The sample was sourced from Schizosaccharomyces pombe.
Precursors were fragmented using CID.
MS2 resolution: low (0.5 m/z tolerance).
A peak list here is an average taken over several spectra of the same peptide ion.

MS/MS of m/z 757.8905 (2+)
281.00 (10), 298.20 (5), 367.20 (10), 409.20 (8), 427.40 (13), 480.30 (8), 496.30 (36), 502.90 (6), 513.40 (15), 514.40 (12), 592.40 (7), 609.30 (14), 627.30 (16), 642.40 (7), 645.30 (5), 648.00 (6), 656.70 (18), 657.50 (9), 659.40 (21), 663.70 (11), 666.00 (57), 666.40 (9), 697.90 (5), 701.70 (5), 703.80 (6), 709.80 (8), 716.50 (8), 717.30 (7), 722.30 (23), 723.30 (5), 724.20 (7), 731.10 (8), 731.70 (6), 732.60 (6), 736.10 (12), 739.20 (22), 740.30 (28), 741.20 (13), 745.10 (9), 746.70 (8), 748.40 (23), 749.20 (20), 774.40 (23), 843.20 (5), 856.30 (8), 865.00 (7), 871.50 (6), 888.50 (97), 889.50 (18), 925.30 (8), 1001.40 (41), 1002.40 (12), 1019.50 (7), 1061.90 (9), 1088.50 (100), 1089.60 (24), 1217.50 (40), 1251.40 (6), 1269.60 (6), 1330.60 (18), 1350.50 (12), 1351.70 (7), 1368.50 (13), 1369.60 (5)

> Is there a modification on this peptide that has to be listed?
No, there is none to report.

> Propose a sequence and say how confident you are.
- IALESINDYSYVK 99%

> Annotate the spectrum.
1088.50 -> y9, 888.50 -> y7, 666.00 -> y11^2, 1001.40 -> y8, 1217.50 -> y10, 496.30 -> y4, 1089.60 -> y9 13C, 774.40 -> y6, 659.40 -> y5, 889.50 -> y7 13C, 1330.60 -> y11, 627.30 -> b6, 609.30 -> b6-H2O or y10^2, 427.40 -> b4, 1368.50 -> b12, 1002.40 -> y8 13C, 1350.50 -> b12-H2O, 856.30 -> b8, 642.40 -> y5-NH3, 1019.50 -> b9, 871.50 -> y7-NH3, 1269.60 -> b11, 1369.60 -> b12 13C, 298.20 -> b3

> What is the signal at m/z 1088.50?
Identity of m/z 1088.50: y9 - the last 9 residues (SINDYSYVK), charge 1+.